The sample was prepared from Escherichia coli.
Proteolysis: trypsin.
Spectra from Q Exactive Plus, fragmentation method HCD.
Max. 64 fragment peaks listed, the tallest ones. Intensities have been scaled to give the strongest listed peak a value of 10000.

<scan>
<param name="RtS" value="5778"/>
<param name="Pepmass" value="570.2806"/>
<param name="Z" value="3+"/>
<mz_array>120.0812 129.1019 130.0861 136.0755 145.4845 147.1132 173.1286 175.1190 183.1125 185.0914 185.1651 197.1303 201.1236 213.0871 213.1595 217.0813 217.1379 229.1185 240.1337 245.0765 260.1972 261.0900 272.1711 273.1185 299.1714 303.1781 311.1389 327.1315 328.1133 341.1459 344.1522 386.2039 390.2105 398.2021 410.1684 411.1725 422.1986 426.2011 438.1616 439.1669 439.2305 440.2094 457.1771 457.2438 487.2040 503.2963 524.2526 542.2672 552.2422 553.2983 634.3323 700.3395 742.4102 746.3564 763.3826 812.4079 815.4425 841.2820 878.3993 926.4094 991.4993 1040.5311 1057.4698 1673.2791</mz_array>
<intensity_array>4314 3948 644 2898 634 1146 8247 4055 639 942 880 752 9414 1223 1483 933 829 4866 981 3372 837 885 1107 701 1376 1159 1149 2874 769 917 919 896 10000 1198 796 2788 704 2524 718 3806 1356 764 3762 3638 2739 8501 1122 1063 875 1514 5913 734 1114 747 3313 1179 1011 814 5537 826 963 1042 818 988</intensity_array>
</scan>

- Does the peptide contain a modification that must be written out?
  No, nothing to report.

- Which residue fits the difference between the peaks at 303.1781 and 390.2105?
  The gap is 87.0324, which matches serine (S), residue mass 87.0320.

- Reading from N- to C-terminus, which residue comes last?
  Arginine (R)

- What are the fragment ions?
  175.1190: y1 +R; 303.1781: y2 +Q; 390.2105: y3 +S; 503.2963: y4 +L; 634.3323: y5 +M; 763.3826: y6 +E; 878.3993: y7 +D; 991.4993: y8 +L; 201.1236: b2 +TV; 746.3564: y6-NH3; 183.1125: b2-H2O; 700.3395: b7-H2O; 1057.4698: b10-H2O; 173.1286: a2; 185.1651: internal VL-CO; 213.1595: internal VL; 217.0813: internal DE-CO; 229.1185: internal LD; 245.0765: internal DE; 261.0900: internal ME; 487.2040: internal ELDE

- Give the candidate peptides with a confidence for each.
  TVLGSMELDEMLSQR, very high, 99%

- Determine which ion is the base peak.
  The ion y3 accounts for m/z 390.2105: the last 3 residues (SQR), charge 1+.

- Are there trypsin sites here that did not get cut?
  Count: 0.

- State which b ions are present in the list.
  b2.